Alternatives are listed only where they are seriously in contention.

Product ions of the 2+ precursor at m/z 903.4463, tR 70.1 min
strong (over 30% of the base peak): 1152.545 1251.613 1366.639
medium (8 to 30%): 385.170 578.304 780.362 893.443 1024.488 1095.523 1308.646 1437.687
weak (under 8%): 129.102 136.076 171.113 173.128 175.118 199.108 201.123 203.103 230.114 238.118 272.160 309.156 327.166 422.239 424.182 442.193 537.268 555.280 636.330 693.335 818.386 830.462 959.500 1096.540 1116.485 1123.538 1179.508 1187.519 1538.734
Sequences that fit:
1. LGPTADVGAMISDNAFAR (prob. 0.99)
Modifications: none
Chemical formula: C77H124N22O26S
Mass error: +0.1 ppm
Matched intensity: 79%
Cleavages seen: 13 of 17
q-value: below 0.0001
Neutral mass: 1804.878 Da
Residues the ladder does not order: L1-G2, N14-A17
Peak identities: 171.113 is b2 | 173.128 is internal IS-CO | 175.118 is y1 | 199.108 is internal PT | 201.123 is internal IS | 327.166 is internal GPTA | 385.170 is internal PTAD | 422.239 is b5-H2O | 537.268 is b6-H2O | 555.280 is b6 | 578.304 is y5 | 636.330 is b7-H2O | 693.335 is y6 | 780.362 is y7 | 818.386 is y16(2+) | 893.443 is y8 | 1024.488 is y9 | 1095.523 is y10 | 1152.545 is y11 | 1251.613 is y12 | 1366.639 is y13 | 1437.687 is y14 | 1538.734 is y15

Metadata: Origin (species): Sordaria macrospora. Recorded for this sample: strain: R19027 (wild type); genotype: wild type; genome: PRJNA391581; material: mycelium; time: 7 days; medium: BMM liquid medium; method: trypsin digestion, pH 8. The digesting enzyme was trypsin.